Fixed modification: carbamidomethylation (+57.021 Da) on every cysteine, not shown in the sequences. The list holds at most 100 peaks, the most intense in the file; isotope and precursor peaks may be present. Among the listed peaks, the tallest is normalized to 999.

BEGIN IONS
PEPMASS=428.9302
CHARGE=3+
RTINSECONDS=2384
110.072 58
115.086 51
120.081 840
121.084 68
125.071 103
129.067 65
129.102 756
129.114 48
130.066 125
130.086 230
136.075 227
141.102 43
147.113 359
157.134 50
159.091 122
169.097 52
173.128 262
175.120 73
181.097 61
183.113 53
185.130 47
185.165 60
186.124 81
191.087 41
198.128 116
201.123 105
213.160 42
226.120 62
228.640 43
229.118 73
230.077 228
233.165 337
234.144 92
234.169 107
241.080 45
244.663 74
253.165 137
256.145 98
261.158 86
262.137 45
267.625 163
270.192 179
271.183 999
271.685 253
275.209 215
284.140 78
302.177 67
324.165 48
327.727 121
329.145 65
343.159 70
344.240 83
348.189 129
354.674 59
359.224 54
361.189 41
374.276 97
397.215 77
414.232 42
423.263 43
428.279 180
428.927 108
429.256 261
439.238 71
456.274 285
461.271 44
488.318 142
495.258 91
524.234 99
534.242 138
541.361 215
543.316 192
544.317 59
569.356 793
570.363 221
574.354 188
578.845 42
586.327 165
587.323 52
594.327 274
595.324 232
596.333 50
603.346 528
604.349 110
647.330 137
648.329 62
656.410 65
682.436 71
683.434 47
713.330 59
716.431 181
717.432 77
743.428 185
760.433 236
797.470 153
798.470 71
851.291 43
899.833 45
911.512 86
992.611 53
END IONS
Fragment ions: 569.356 = b4 | 129.102 = y1-H2O | 603.346 = y5 | 147.113 = y1 | 456.274 = b3 | 130.086 = y1-NH3 | 570.363 = b4 M+1 | 541.361 = a4 | 275.209 = y2 | 716.431 = y6 | 270.192 = b2 | 586.327 = y5-NH3 | 797.470 = b6 | 488.318 = y4 | 253.165 = b2-NH3 | 159.091 = immonium W | 604.349 = y5 M+1 | 374.276 = y3 | 911.512 = b7 | 717.432 = y6 M+1 | 244.663 = y4 2+ | 798.470 = b6 M+1 | 682.436 = b5 | 343.159 = LDN internal | 302.177 = y5 2+ | 329.145 = DNV internal | 129.114 = immonium R | 683.434 = b5 M+1 | 228.640 = b3 2+
Putative peptide: LRWLLDNVKK (prob. 0.99)
Mods: none | Mass error: -2.0 ppm | Cleavages seen: 8 of 9 | From protein: Glycerol kinase (Gk, Q64516) | Residues: 154-163 | Organism: Mus musculus | Observed mass: 1283.769 Da | Residues whose order the peaks leave open: L1-R2

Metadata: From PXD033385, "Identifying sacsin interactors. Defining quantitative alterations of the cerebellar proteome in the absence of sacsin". The study's record names Homo sapiens and Mus musculus. Sample conditions: strain: C57BL/6; material: cerebellum; genotype: wild type; extract: whole tissue lysate (8 M urea); method: Orbitrap Exploris 480. Protein digestion was performed with trypsin. Fragmented by HCD.